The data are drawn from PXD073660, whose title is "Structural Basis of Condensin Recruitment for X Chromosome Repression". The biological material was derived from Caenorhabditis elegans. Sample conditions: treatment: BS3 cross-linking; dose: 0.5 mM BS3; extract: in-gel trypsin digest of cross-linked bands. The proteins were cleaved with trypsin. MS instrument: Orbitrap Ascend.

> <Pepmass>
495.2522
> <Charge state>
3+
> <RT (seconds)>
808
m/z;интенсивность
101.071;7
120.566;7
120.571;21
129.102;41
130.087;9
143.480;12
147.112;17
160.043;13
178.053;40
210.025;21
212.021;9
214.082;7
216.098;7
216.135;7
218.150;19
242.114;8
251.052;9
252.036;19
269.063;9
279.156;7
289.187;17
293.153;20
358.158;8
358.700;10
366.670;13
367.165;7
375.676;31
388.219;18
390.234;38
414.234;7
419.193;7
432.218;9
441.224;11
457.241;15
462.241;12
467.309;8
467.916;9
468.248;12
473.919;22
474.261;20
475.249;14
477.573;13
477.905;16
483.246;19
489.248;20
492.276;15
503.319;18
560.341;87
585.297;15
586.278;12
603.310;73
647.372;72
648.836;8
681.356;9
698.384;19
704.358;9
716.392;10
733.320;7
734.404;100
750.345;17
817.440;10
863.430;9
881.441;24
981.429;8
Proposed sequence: KSTASQM[Oxidation]SSGITAAK, probability 99%
Molecular formula: C59H106N18O24S
Cleavages seen: 12 of 14
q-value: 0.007
From protein: Mitotic chromosome and X-chromosome-associated protein mix-1 (mix-1, Q09591)
Residues: 405-419
Species: Caenorhabditis elegans
Neutral mass: 1482.735 Da
Termini: one end was not made by the enzyme
Order not fixed by the main ion series: K1-S2, T3-A4
Peak assignments: 734.404 = y_8+; 560.341 = y_6+; 603.310 = b_6+; 647.372 = y_7+; 129.102 = y_1-H2O+; 390.234 = y_4+; 375.676 = b_7++; 881.441 = y_9+; 473.919 = precursor-CH4SO+++; 293.153 = b_6-H2O++; 489.248 = precursor-H2O+++; 218.150 = y_2+; 503.319 = y_5+; 388.219 = b_4+; 289.187 = y_3+; 147.112 = y_1+; 750.345 = b_7+; 585.297 = b_6-H2O+; 457.241 = b_5-H2O+; 475.249 = b_5+; 366.670 = b_7-H2O++; 586.278 = b_6-NH3+; 441.224 = y_9++; 358.700 = y_8-H2O++; 716.392 = y_8-H2O+; 817.440 = y_9-CH4SO+; 432.218 = y_9-H2O++; 130.087 = y_1-NH3+; 863.430 = y_9-H2O+; 981.429 = b_10+; 367.165 = b_7-NH3++; 419.193 = b_8++; 216.098 = int SQ; 216.135 = b_2+; 101.071 = imm Q; 733.320 = b_7-NH3+